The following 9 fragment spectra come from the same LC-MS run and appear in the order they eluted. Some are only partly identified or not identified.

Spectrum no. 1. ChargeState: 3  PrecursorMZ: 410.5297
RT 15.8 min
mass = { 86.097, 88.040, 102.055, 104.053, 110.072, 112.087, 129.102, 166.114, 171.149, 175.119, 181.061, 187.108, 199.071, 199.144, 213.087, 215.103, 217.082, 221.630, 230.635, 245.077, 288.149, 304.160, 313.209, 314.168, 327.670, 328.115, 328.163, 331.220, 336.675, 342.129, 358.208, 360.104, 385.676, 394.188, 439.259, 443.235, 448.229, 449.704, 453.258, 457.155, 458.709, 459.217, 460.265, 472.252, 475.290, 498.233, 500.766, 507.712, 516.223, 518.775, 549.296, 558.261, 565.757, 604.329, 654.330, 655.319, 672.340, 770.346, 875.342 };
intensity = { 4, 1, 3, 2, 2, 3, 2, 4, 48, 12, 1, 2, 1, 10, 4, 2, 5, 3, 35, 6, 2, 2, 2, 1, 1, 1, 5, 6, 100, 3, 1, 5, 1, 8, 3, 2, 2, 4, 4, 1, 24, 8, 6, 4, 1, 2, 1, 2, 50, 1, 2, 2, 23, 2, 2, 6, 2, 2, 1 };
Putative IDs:
1. VVDEDPDERR (0.99)
Observed mass: 1228.567 Da
Annotated peaks: D immonium 88.040 | E immonium 102.055 | R-NH3 immonium 112.087 | y2++ 166.114 | a2 171.149 | y1 175.119 | internal-VD-CO 187.108 | b2 199.144 | internal-DP 213.087 | internal-VD 215.103 | internal-DE-CO 217.082 | y3-H2O++ 221.630 | y3++ 230.635 | internal-DE 245.077 | y4++ 288.149 | y2-H2O 313.209 | b3 314.168 | y5-H2O++ 327.670 | internal-DPD 328.115 | y5-NH3++ 328.163 | y2 331.220 | y5++ 336.675 | internal-EDP 342.129 | internal-DED 360.104 | y6-NH3++ 385.676 | y6++ 394.188 | y3-NH3 443.235 | y7-H2O++ 449.704 | internal-DEDP 457.155 | y7++ 458.709 | y3 460.265 | internal-PDER 498.233 | y8-NH3++ 507.712 | y8++ 516.223 | y4-NH3 558.261 | y9++ 565.757 | y5-H2O 654.330 | y5-NH3 655.319 | y5 672.340 | y6-NH3 770.346

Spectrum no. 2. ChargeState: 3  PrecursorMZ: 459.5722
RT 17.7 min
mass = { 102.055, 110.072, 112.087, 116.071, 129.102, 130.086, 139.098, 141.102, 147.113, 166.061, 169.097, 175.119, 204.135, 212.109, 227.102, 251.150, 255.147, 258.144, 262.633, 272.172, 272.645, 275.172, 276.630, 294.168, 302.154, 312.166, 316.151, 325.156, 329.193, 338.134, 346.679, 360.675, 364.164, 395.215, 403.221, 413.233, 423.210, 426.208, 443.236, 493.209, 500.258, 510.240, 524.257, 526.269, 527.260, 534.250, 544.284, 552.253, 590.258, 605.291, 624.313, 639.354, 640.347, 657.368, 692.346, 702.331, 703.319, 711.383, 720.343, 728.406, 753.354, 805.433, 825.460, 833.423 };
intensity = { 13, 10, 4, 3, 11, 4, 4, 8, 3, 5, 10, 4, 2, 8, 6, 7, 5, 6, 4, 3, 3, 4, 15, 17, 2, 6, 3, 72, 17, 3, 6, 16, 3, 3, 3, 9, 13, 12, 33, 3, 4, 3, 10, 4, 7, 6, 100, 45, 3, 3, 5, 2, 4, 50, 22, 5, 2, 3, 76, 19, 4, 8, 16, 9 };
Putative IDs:
1. RHEEPAITNGPR (0.99)
Observed mass: 1375.695 Da
Annotated peaks: E immonium 102.055 | H immonium 110.072 | R-NH3 immonium 112.087 | internal-PA-CO 141.102 | internal-PA 169.097 | y1 175.119 | b3++ 212.109 | internal-EP 227.102 | y2-NH3 255.147 | y2 272.172 | y5++ 272.645 | b4++ 276.630 | b2 294.168 | y3-NH3 312.166 | b5-H2O++ 316.151 | b5++ 325.156 | y3 329.193 | b6++ 360.675 | a3 395.215 | y8++ 413.233 | b3 423.210 | y4-NH3 426.208 | y4 443.236 | a4 524.257 | y5-H2O 526.269 | y5-NH3 527.260 | y5 544.284 | b4 552.253 | y6-H2O 639.354 | y6-NH3 640.347 | y6 657.368 | a6 692.346 | b6-H2O 702.331 | b6-NH3 703.319 | y7-NH3 711.383 | b6 720.343 | y7 728.406 | a7 805.433 | y8 825.460 | b7 833.423

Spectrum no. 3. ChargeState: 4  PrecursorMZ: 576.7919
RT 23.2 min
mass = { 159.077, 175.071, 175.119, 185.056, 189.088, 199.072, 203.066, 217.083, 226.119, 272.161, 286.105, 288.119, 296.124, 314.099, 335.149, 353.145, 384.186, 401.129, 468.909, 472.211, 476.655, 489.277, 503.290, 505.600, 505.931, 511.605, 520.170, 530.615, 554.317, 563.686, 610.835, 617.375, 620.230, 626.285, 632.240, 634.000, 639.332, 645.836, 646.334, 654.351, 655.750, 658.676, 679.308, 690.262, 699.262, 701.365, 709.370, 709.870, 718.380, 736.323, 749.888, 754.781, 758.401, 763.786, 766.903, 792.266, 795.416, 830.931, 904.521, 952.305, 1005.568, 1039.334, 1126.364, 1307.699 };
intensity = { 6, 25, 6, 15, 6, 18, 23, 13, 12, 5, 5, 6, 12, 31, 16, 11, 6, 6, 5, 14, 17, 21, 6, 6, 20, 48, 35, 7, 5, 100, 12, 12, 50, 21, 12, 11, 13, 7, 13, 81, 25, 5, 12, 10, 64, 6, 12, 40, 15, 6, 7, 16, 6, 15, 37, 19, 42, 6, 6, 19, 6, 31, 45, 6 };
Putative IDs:
1. ETTGPGTAGPQSNTTSSLKGERK (0.99)
Observed mass: 2303.138 Da
Annotated peaks: internal-AGP 226.119 | internal-PGTAG 384.186 | y4 489.277 | y9++ 503.290 | y14+++ 511.605 | y15+++ 530.615 | y11++ 610.835 | y5 617.375 | b7-H2O 626.285 | y19+++ 639.332 | y12-NH3++ 645.836 | y12++ 654.351 | y13-H2O++ 709.370 | y13-NH3++ 709.870 | y13++ 718.380 | y14-NH3++ 758.401 | y14++ 766.903 | y15++ 795.416 | y16++ 830.931 | y8 904.521 | y9 1005.568 | y12 1307.699

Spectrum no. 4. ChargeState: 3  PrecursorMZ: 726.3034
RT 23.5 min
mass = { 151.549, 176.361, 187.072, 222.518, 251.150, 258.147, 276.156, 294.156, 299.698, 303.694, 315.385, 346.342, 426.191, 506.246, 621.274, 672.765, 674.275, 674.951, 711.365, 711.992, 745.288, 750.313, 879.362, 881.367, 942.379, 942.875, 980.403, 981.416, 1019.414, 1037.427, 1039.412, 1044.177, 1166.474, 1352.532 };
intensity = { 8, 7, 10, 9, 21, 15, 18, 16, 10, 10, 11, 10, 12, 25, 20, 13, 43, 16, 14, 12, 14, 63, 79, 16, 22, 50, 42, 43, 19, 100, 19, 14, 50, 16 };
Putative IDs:
1. (+43.01)-LHC(+57.02)KQDGEEGTEEDTEEK (0.99)
Observed mass: 2175.888 Da
Annotated peaks: internal-GE 187.072 | y2-H2O 258.147 | y2 276.156 | b2 294.156 | a3 426.191 | y4 506.246 | y5 621.274 | y17+++ 674.275 | y6 750.313 | y7 879.362 | y16++ 942.379 | b16-NH3++ 942.875 | y8 980.403 | y9-H2O 1019.414 | y9 1037.427 | y10 1166.474 | y12 1352.532

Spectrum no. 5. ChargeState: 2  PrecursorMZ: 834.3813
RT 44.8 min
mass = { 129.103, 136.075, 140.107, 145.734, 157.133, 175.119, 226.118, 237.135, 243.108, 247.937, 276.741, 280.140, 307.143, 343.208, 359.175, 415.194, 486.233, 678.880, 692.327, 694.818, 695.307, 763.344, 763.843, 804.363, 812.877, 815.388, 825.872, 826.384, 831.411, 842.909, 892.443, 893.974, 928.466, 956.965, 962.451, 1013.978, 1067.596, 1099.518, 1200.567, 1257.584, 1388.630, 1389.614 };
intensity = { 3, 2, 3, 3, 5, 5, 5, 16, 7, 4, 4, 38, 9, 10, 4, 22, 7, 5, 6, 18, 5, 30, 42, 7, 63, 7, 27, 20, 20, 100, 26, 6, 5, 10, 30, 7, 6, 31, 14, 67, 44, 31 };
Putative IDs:
1. (+43.01)-VHMGTHMWNSTPAR (0.99)
Observed mass: 1666.748 Da
Annotated peaks: y1 175.119 | b2 280.140 | y3 343.208 | y12++ 694.818 | y13++ 763.344 | y13++ isotope 763.843 | precursor-NH3++ 825.872 | y7 831.411 | y8 962.451 | y9 1099.518 | y10 1200.567 | y11 1257.584 | y12 1388.630

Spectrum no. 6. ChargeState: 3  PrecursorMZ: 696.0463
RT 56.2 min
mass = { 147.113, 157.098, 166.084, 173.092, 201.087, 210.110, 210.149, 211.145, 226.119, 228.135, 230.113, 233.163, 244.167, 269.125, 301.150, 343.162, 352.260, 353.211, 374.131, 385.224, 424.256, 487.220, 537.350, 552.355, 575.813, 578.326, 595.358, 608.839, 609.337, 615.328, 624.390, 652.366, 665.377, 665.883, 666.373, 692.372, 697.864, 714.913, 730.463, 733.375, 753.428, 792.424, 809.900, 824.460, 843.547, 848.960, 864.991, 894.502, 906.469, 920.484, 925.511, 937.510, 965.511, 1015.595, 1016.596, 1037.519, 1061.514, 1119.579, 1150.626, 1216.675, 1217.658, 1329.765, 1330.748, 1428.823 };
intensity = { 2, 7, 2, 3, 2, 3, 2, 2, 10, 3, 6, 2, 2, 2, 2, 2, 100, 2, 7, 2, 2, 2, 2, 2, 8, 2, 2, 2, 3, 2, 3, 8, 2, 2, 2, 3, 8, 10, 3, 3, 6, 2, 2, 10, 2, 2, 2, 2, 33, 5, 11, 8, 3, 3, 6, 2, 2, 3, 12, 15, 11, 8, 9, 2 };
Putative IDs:
1. GVAENSVVISNGDINLSLRK isolated at M+1 (0.50)
2. GVAEN(+0.98)SVVISNGDINLSLRK (0.35)
Either deamidation, or the instrument picked a heavier isotope.
Observed mass: 2085.117 Da (M+1 peak)
Annotated peaks for the leading candidate: y1 147.113 | b2 157.098 | b3 228.135 | y11++ 608.839 | y11++ isotope 609.337 | y12++ 665.377 | y12++ isotope 665.883 | y13++ 714.913 | y6 730.463 | y7 843.547 | y16++ 864.991 | y17-H2O++ 920.484 | y9 1015.595 | y9 isotope 1016.596 | y11 1216.675 | y12 1329.765 | y13 1428.823

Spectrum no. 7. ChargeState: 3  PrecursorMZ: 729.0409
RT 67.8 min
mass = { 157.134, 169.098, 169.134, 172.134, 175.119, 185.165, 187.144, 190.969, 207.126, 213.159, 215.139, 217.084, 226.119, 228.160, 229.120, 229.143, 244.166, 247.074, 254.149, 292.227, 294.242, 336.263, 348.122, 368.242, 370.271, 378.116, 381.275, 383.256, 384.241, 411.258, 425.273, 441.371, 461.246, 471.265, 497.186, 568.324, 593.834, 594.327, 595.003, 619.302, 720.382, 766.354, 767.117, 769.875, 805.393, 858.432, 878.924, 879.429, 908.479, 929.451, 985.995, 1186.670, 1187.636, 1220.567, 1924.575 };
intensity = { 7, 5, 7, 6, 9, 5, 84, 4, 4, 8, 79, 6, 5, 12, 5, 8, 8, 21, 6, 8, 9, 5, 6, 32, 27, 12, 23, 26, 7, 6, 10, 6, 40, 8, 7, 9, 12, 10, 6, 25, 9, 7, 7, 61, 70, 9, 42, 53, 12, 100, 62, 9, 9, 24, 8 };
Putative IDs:
1. TLITFAGMIPYRTSGDTNAR (0.90)
Observed mass: 2184.101 Da
Annotated peaks: y1 175.119 | a2 187.144 | b2 215.139 | internal-DT 217.084 | b4-H2O 411.258 | y4 461.246 | y11++ 619.302 | y14++ 769.875 | y15++ 805.393 | y16++ 878.924 | y16++ isotope 879.429 | y17++ 929.451 | y18++ 985.995 | y11-NH3 1220.567

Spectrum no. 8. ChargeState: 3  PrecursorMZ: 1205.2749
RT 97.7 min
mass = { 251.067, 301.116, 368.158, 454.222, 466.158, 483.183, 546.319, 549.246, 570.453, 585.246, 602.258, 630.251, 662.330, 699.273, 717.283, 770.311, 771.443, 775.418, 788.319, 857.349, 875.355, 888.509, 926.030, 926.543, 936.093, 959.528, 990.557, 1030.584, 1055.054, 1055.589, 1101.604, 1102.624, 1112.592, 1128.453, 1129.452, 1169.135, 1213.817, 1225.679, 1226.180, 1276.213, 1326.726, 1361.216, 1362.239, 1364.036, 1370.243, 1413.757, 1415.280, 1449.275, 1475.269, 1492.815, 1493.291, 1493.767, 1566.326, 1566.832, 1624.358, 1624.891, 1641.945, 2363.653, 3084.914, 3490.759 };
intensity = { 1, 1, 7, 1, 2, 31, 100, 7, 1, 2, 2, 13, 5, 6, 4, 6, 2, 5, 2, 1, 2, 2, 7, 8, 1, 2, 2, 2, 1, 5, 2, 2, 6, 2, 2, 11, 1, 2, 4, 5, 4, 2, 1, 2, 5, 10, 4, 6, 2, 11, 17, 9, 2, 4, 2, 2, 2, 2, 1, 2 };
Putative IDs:
1. (-17.03)-QQQDFSASSTTILDEEPIVNRGLAAALLLC(+57.02)QNK (0.99)
Observed mass: 3612.803 Da
Annotated peaks: b3 368.158 | b4-NH3 466.158 | b4 483.183 | y4 549.246 | a5 602.258 | b5 630.251 | y5 662.330 | b6-H2O 699.273 | b6 717.283 | b7-H2O 770.311 | y14++ 771.443 | y6 775.418 | b7 788.319 | b8-H2O 857.349 | b8 875.355 | y7 888.509 | y17++ 926.030 | y8 959.528 | y18++ 990.557 | y9 1030.584 | y10 1101.604 | y20++ 1112.592 | y21++ 1169.135 | y22++ 1225.679 | y22++ isotope 1226.180 | y23++ 1276.213 | y24++ 1326.726 | y25-H2O++ 1361.216 | y25++ 1370.243 | y26++ 1413.757 | y27++ 1449.275 | y28++ 1492.815 | y29++ 1566.326 | y29++ isotope 1566.832

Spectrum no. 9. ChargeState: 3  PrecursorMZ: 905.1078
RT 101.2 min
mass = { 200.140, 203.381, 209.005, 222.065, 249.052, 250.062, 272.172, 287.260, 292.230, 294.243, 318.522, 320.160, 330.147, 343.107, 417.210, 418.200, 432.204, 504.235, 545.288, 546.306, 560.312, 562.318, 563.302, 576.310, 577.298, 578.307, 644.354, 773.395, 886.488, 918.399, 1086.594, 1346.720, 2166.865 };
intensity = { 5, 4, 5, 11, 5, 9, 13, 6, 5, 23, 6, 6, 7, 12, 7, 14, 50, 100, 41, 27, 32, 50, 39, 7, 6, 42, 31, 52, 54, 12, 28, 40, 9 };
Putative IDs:
1. EC(+57.02)AVNTFLTENSPYSLLEVLC(+57.02)PR isolated at M+1 (0.90)
Observed mass: 2712.302 Da (M+1 peak)
Annotated peaks: y2 272.172 | b3-H2O 343.107 | y3 432.204 | y4 545.288 | y5 644.354 | y6 773.395 | y7 886.488 | b8-NH3 918.399 | y9 1086.594 | y11 1346.720

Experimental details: The sample was obtained from Homo sapiens. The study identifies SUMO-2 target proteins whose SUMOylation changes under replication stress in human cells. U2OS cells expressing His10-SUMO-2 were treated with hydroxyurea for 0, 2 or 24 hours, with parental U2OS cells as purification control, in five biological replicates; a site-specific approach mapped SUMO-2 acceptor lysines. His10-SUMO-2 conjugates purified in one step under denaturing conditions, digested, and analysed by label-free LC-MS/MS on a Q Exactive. The protein sample was treated with trypsin for digestion. Frag. method: HCD.